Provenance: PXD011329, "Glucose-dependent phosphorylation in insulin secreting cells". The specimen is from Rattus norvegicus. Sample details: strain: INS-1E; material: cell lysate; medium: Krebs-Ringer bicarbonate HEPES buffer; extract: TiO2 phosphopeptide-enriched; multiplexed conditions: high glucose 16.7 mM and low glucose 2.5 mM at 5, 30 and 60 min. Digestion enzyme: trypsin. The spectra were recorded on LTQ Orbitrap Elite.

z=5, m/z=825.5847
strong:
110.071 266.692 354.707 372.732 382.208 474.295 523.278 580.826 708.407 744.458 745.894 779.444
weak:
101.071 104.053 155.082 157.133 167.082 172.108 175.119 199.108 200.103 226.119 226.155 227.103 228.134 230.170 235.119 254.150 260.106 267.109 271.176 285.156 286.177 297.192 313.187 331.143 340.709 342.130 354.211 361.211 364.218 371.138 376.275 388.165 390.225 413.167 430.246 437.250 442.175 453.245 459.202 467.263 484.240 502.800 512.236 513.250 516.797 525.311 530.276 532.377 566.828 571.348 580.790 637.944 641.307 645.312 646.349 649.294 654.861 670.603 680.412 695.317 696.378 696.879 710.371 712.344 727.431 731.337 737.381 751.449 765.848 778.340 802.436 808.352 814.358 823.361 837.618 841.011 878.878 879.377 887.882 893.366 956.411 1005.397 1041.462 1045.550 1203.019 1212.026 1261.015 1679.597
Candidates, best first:
  [TMT6plex]-MLPHAPGVQMQAIPEDAVHEDS[Phospho]GDEDGEDPDK[TMT6plex]R, probability 0.99
Modified residues: a TMT 6/10/11-plex tag on the N-terminus, phosphorylation on S22 and a TMT 6/10/11-plex tag on K32; Theoretical neutral mass: 4122.8706 Da; Precursor mass error: +4.0 ppm; Bonds covered: 21 of 32; Precursor neutral mass: 4122.887 Da; Order not shown by the fragments: P6-G7, P14-V18, H19-S22, G23-D24, G27-E28, P30-D31
Peak annotations: [(101.071, "imm Q"), (104.053, "imm M"), (110.071, "imm H"), (155.082, "int. PG"), (172.108, "int. QA-CO"), (175.119, "y1"), (199.108, "int. PE-CO"), (200.103, "int. QA"), (226.119, "int. APG"), (227.103, "int. PE"), (228.134, "int. VQ"), (230.170, "intact tag"), (235.119, "int. PH"), (254.150, "int. PGV"), (260.106, "int. QM"), (266.692, "y2^2"), (267.109, "int. HE"), (285.156, "int. GVQ"), (313.187, "int. QAI"), (331.143, "int. MQA"), (342.130, "int. PED"), (354.707, "b4^2"), (361.211, "b1"), (364.218, "y4-NH3^2"), (372.732, "y4^2"), (382.208, "int. PGVQ"), (388.165, "int. QMQ"), (390.225, "b5^2"), (413.167, "int. PEDA"), (430.246, "y5^2"), (459.202, "int. QMQA"), (467.263, "b7^2"), (474.295, "b2"), (512.236, "int. PEDAV"), (513.250, "int. PGVQM"), (516.797, "b8^2"), (523.278, "y7^2"), (532.377, "y2"), (571.348, "b3"), (580.790, "y8^2"), (580.826, "b9^2"), (641.307, "int. PGVQMQ"), (645.312, "y9^2"), (646.349, "b10^2"), (649.294, "int. PEDAVH"), (670.603, "y15^3"), (680.412, "a4"), (708.407, "b4"), (710.371, "b11^2"), (727.431, "y4-NH3"), (731.337, "y11^2"), (737.381, "b12-NH3^2"), (744.458, "y4"), (745.894, "b12^2"), (751.449, "a5"), (765.848, "y12-H3PO4^2"), (779.444, "b5"), (802.436, "b13^2"), (823.361, "y13-H3PO4^2"), (841.011, "y20^3"), (887.882, "y14-H3PO4^2"), (956.411, "y15-H3PO4^2"), (1005.397, "y15^2"), (1041.462, "y17-H3PO4^2"), (1045.550, "y7"), (1212.026, "y20-H3PO4^2"), (1261.015, "y20^2")]